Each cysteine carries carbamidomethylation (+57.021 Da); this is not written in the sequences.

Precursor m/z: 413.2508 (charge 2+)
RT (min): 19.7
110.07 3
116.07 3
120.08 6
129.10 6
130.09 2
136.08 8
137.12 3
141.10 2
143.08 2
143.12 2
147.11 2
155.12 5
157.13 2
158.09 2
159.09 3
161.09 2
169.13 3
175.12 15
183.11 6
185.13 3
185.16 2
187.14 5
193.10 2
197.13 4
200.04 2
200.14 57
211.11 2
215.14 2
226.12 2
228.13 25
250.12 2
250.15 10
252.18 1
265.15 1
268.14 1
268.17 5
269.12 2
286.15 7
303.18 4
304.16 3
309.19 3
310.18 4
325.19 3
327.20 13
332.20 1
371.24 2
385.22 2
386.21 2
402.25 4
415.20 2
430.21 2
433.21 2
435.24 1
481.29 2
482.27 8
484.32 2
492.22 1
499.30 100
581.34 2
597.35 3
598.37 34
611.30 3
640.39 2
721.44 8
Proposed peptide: NLVPVQR (confidence 99%)
Calculated mass: 824.4868 Da | Precursor error: +0.3 ppm | Intensity explained: 71% | Backbone bonds with an ion: 5 of 6 | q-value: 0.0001 | Neutral mass: 824.487 Da | Order not shown by the fragments: N1-L2
Ions assigned:
110.07 3 (none)
116.07 3 (none)
120.08 6 (none)
129.10 6 (none)
130.09 2 (none)
136.08 8 (none)
137.12 3 (none)
141.10 2 (none)
143.08 2 (none)
143.12 2 (none)
147.11 2 (none)
155.12 5 (none)
157.13 2 (none)
158.09 2 (y1-NH3)
159.09 3 (none)
161.09 2 (none)
169.13 3 (int VP-CO)
175.12 15 (y1)
183.11 6 (none)
185.13 3 (none)
185.16 2 (none)
187.14 5 (none)
193.10 2 (none)
197.13 4 (int VP)
200.04 2 (none)
200.14 57 (a2)
211.11 2 (b2-NH3)
215.14 2 (none)
226.12 2 (none)
228.13 25 (b2)
250.12 2 (none)
250.15 10 (y4(2+))
252.18 1 (none)
265.15 1 (none)
268.14 1 (none)
268.17 5 (none)
269.12 2 (none)
286.15 7 (y2-NH3)
303.18 4 (y2)
304.16 3 (none)
309.19 3 (b3-H2O)
310.18 4 (b3-NH3)
325.19 3 (int PVQ)
327.20 13 (b3)
332.20 1 (none)
371.24 2 (none)
385.22 2 (y3-NH3)
386.21 2 (none)
402.25 4 (y3)
415.20 2 (none)
430.21 2 (none)
433.21 2 (none)
435.24 1 (none)
481.29 2 (y4-H2O)
482.27 8 (y4-NH3)
484.32 2 (none)
492.22 1 (none)
499.30 100 (y4)
581.34 2 (y5-NH3)
597.35 3 (none)
598.37 34 (y5)
611.30 3 (none)
640.39 2 (none)
721.44 8 (none)

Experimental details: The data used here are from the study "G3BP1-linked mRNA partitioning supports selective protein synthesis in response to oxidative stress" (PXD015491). Source organism: Homo sapiens. Cleavage enzyme: trypsin. Recorded with HCD fragmentation (instrument: Orbitrap Fusion Lumos).